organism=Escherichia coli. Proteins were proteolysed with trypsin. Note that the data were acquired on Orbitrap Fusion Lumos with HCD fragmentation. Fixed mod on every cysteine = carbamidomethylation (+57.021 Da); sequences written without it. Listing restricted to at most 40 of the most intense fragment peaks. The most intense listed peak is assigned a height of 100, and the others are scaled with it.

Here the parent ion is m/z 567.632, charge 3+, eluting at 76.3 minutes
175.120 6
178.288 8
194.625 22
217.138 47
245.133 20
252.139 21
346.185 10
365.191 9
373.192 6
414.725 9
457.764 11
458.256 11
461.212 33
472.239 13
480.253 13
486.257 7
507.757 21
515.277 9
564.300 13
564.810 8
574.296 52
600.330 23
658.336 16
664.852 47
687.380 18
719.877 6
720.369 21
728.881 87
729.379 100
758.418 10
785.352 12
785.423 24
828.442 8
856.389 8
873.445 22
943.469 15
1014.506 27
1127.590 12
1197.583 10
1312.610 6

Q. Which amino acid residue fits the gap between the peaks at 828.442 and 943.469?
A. Measured gap 115.027 versus residue mass 115.027: a match to aspartate (D).

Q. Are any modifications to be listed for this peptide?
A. No.

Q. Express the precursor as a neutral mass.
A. Using (m/z − 1.00728) × 3, the mass is 1699.874 Da.

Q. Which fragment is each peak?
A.
y1	175.120
internal-ML-CO	217.138
internal-ML	245.133
y3	346.185
b6^2	365.191
internal-MLQ	373.192
b7^2	414.725
y4	461.212
b8^2	472.239
b9^2	507.757
b10^2	564.300
y5	574.296
b5	658.336
y6	687.380
b6	729.379
y7	758.418
b7	828.442
y8	873.445
b8	943.469
b9	1014.506
b10	1127.590

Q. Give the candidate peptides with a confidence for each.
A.
  RMLQEAVDALLDNGR	almost certain, 99%